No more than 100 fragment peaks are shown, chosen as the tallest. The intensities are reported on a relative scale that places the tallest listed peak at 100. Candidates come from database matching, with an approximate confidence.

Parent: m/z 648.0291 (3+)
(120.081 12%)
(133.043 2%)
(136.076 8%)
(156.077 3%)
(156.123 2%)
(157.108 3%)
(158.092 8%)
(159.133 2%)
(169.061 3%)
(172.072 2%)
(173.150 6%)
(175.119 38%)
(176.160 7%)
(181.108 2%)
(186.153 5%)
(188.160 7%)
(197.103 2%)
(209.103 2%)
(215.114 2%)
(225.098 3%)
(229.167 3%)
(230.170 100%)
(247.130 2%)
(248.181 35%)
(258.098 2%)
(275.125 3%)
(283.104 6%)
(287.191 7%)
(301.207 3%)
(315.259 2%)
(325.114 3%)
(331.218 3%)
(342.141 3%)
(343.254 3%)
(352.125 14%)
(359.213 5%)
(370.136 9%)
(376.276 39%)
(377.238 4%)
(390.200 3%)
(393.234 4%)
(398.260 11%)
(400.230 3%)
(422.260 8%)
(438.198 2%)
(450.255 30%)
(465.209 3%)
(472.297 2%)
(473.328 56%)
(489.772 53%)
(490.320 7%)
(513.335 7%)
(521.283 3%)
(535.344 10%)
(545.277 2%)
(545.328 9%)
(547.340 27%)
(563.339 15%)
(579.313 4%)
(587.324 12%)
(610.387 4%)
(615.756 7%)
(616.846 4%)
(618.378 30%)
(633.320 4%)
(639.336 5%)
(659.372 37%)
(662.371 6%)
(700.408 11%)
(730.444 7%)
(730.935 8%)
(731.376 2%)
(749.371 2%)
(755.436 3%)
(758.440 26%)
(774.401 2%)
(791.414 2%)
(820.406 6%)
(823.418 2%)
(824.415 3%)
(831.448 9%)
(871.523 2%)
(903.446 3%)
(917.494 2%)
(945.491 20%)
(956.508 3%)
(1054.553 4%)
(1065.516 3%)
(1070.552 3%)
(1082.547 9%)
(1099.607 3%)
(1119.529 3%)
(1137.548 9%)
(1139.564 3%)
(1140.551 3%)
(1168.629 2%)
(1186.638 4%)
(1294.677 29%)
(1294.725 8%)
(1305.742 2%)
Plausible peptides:
1) (tmt)-EIDIMNHLHHPK(tmt), confident
Mods: a TMT 6/10/11-plex tag on the N-terminus and a TMT 6/10/11-plex tag on K12 | Molecular formula: C81[13C]8H142N22[15N]2O22S | Calculated monoisotopic mass: 1941.0660 Da | Cleavages seen: 10 of 11 | Neutral mass: 1941.065 Da
Matched peaks:
230.170 whole tag
331.218 a1
359.213 b1
376.276 y1
422.260 y5-17(2+)
472.297 b2
473.328 y2
587.324 b3
610.387 y3
700.408 b4
831.448 b5
917.494 a6
945.491 b6
1054.553 a7
1065.516 b7-17
1082.547 b7

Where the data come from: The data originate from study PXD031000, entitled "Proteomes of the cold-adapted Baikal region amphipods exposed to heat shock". Experimental condition: organism: Eulimnogammarus verrucosus; material: whole body; mixed conditions: heat shock (24.6 °C, 24 h), control 6 °C before and after exposition, pooled reference. The peptides come from proteins digested with trypsin. Mass spectrometer used: Q Exactive. Peaks come from MaxQuant's processed lists, in which most multiply charged fragments are given as 1+.